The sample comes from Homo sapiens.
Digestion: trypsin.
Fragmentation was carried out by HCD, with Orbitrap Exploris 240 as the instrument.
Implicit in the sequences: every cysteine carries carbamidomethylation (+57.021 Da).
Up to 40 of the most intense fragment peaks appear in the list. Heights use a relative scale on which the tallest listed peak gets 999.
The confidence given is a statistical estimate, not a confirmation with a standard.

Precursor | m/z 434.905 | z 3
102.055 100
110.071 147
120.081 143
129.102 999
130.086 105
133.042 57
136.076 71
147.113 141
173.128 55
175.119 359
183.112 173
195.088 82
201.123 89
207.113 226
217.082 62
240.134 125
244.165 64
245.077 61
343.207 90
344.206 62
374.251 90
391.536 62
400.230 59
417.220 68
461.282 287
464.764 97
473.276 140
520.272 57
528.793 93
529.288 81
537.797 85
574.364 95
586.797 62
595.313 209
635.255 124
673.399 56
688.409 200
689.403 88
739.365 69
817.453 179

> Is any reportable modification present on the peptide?
Modifications to report: none.

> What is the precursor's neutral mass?
Mass (neutral) 1301.693 Da, computed as (m/z − 1.00728) × 3.

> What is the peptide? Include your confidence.
LDEKENLSAKR, probability 99%

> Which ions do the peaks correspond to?
* 102.06 = imm. E
* 175.12 = y1
* 201.12 = a2
* 374.25 = y3
* 461.28 = y4
* 464.76 = y8-NH3²⁺
* 473.28 = y8²⁺
* 528.79 = y9-H2O²⁺
* 529.29 = y9-NH3²⁺
* 537.80 = y9²⁺
* 574.36 = y5
* 586.80 = y10-NH3²⁺
* 595.31 = y10²⁺
* 688.41 = y6
* 817.45 = y7

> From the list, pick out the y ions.
y1, y3, y4, y5, y6, y7, y8, y9 and y10.

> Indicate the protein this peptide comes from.
SUMO-activating enzyme subunit 2 (UBA2, Q9UBT2), residues 614 to 624.

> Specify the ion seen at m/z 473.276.
The ion y8²⁺ accounts for m/z 473.276: the last 8 residues (KENLSAKR), charge 2+.